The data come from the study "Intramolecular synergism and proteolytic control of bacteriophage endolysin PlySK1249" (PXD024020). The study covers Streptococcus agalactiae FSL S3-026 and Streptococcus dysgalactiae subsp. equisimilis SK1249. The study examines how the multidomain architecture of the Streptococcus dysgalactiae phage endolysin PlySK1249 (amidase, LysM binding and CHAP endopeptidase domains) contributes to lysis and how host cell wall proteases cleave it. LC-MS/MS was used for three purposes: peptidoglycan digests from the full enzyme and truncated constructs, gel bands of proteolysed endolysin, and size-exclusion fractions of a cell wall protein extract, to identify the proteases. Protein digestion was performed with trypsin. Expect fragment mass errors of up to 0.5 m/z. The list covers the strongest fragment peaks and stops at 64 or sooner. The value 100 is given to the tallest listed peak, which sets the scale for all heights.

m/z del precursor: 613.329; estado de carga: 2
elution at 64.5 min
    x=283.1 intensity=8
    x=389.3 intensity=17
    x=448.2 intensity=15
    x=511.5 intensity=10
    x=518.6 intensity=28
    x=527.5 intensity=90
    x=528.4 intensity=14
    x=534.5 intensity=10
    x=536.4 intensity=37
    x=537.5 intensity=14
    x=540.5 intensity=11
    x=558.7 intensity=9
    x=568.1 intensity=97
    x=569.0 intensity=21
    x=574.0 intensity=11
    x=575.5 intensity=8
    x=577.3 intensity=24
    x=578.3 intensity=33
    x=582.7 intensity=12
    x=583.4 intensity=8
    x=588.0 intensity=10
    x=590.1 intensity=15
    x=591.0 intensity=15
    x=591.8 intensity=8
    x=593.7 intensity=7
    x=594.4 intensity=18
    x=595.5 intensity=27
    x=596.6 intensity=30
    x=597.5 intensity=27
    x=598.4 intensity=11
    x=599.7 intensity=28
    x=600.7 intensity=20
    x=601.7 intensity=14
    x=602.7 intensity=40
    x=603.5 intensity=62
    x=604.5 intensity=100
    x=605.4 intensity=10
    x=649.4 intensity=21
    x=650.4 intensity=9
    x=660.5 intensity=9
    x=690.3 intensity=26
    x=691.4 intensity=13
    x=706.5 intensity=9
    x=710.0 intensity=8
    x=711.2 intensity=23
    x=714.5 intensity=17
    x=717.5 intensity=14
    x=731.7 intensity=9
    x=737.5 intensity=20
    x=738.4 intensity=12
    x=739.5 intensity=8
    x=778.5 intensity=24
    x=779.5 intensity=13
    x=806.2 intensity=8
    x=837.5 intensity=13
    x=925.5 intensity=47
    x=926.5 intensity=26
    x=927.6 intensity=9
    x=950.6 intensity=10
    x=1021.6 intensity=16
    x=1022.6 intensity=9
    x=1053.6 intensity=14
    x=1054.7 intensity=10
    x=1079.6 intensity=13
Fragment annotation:
- 389.3: y3 +LEK
- 536.4: y4 +F
- 649.4: y5 +I
- 778.5: y6 +E
- 925.5: y7 +F
- 1053.6: y8 +Q
- 527.5: y8++
- 448.2: b4
- 577.3: b5 +E
- 690.3: b6 +I
- 837.5: b7 +F
- 950.6: b8 +L
- 1079.6: b9 +E
- 283.1: b3-H2O
- 604.5: p-H2O++
- 537.5: y4 iso1
- 650.4: y5 iso1
- 691.4: b6 iso1
- 779.5: y6 iso1
- 926.5: y7 iso1
- 1054.7: y8 iso1
Rank 1: ATQFEIFLEK
Confidence: almost certain
Modified residues: none | Chemical formula: C58H88N12O17 | Calculated monoisotopic mass: 1224.6390 Da | Backbone bonds with an ion: 8 of 9 | Residues the ladder does not order: A1-T2